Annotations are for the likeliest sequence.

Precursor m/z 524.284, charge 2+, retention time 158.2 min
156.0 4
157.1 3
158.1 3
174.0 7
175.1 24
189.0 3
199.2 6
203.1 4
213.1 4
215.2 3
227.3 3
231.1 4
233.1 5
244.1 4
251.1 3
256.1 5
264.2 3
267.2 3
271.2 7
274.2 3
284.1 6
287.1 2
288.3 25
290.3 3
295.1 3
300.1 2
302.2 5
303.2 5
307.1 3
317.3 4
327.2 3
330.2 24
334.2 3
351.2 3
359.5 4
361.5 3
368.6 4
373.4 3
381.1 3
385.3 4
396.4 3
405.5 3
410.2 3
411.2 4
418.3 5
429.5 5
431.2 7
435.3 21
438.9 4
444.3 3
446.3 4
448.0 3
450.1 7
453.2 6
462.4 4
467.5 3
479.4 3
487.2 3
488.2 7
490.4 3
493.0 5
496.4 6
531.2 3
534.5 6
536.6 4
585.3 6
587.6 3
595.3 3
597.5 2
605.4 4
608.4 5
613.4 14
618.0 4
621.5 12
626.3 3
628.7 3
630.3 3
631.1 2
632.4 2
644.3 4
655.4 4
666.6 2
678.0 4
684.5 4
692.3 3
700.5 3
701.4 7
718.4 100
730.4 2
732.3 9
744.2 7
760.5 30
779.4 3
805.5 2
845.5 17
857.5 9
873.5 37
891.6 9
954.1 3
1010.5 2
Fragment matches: 175.1 = y1 +R; 288.3 = y2 +L; 435.3 = y3 +F; 621.5 = y4 +W; 718.4 = y5 +P; 174.0 = b1 +[Acetyl]-M; 330.2 = b2 +R; 613.4 = b4 +PW; 760.5 = b5 +F; 873.5 = b6 +L; 857.5 = y6-NH3; 410.2 = b3-NH3; 595.3 = b4-H2O; 302.2 = a2; 732.3 = a5; 845.5 = a6
Suggested sequence: [Acetyl]-MRPWFLR
Confidence in the match: secure, 99%
Runners-up: none
Molecular formula: C50H74N14O9S
Matched intensity: 51%
Protein match: riboflavin kinase (CGC20_15130, A0A3S7X9I7)
Residues: 1-7
Precursor neutral mass: 1046.553 Da
Stretches of unproven order: none

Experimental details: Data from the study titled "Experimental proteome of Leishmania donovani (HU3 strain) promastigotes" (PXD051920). The biological material was derived from Leishmania donovani. Proteins were proteolysed with trypsin. What were the spectra measured on? LTQ Orbitrap Velos. Fragments were measured at unit resolution, so match them within 0.5 m/z.